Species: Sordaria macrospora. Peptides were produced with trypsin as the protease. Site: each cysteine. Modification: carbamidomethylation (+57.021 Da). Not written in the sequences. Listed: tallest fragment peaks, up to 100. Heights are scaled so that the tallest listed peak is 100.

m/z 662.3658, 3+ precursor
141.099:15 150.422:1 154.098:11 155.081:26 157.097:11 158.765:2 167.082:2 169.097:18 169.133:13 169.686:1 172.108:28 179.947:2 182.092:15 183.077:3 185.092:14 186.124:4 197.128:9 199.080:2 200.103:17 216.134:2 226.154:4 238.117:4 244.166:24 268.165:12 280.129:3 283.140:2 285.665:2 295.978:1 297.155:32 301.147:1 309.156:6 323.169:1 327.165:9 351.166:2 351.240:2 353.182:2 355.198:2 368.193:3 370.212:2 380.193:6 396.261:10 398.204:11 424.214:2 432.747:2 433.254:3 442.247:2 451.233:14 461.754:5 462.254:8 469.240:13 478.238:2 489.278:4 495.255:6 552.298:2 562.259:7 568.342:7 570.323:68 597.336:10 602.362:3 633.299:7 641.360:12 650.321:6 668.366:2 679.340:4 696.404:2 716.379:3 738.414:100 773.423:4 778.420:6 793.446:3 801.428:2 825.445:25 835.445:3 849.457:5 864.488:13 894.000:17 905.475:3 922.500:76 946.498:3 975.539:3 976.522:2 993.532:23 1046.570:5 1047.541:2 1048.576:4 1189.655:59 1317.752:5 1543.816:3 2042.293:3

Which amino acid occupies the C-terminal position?
Lysine (K).

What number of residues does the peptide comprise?
Residue count: 20.

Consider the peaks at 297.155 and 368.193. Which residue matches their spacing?
Observed difference: 71.038. Matching residue: alanine (A). Residue mass: 71.037.

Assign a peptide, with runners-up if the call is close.
1. QAPAQTAKPVAPSPAPTQPK (secure, 99%)

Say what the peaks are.
157.097 internal PS-CO, 167.082 internal PS-H2O, 169.097 internal AP, 169.133 internal PV-CO, 172.108 a2, 182.092 b2-H2O, 183.077 b2-NH3, 185.092 internal PS, 197.128 internal PV, 200.103 b2, 226.154 y2-H2O, 244.166 y2, 268.165 internal PVA, 280.129 b3-NH3, 285.665 y5++, 297.155 b3, 309.156 internal PTQ-H2O, 327.165 internal PTQ, 351.166 b4-NH3, 353.182 internal APSP, 355.198 y3-NH3, 368.193 b4, 396.261 internal AKPV, 398.204 internal PAQT, 461.754 y9++, 469.240 internal PAQTA, 478.238 b5-H2O, 495.255 internal PAPTQ, 570.323 y5, 597.336 internal PAQTAK, 641.360 y6, 650.321 b7-H2O, 738.414 y7, 778.420 b8-H2O, 825.445 y8, 905.475 y9-NH3, 922.500 y9, 993.532 y10, 1046.570 b11-NH3, 1189.655 y12, 1317.752 y13

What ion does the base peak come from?
m/z 738.414 is labelled y7, which refers to the last 7 residues (PAPTQPK), charge 1+.

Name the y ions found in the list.
y2, y5, y6, y7, y8, y9, y10, y12 and y13.